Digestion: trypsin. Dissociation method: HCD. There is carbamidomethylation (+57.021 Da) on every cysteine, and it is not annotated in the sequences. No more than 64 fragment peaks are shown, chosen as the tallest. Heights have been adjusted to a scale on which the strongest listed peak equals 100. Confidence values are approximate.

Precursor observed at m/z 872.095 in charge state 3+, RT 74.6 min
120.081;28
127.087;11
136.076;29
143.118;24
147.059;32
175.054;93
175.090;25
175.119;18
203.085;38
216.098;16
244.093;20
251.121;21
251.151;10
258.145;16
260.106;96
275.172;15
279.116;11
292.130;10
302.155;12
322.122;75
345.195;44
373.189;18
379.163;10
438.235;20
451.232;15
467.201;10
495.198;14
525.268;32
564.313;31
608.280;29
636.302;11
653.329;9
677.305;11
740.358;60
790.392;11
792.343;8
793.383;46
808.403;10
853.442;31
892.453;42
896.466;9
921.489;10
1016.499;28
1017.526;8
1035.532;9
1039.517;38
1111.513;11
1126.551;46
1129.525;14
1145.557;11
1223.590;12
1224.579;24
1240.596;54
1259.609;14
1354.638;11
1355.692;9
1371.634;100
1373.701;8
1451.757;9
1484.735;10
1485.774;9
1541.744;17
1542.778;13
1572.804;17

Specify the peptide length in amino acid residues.
It contains 22 residues.

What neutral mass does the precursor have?
It is 2613.263 Da, since (m/z − 1.00728) × 3 gives that value.

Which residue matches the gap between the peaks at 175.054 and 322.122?
The two peaks differ by 147.068; this matches phenylalanine (F), residue mass 147.068.

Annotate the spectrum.
275.172 [y2 +QK] | 438.235 [y3 +Y] | 525.268 [y4 +S] | 653.329 [y5 +Q] | 740.358 [y6 +S] | 853.442 [y7 +L] | 1016.499 [y8 +Y] | 1145.557 [y9 +E] | 1259.609 [y10 +N] | 1485.774 [y12 +II] | 1572.804 [y13 +S] | 175.054 [b1 +[Carbamyl]-M] | 322.122 [b2 +F] | 792.343 [b7] | 1129.525 [b10 +HLS] | 1355.692 [b12 +II] | 258.145 [y2-NH3] | 636.302 [y5-NH3] | 1354.638 [y11-H2O] | 1111.513 [b10-H2O] | 1224.579 [b11-H2O] | 147.059 [a1] | 379.163 [internal QSY] | 120.081 [immonium F] | 136.076 [immonium Y]

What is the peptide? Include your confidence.
[Carbamyl]-MFLGDNAHLSIINEYLSQSYQK (0.99)

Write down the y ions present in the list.
y2, y3, y4, y5, y6, y7, y8, y9, y10, y12 and y13.

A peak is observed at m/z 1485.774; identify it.
The peak at m/z 1485.774 belongs to y12, i.e. the last 12 residues (IINEYLSQSYQK), charge 1+.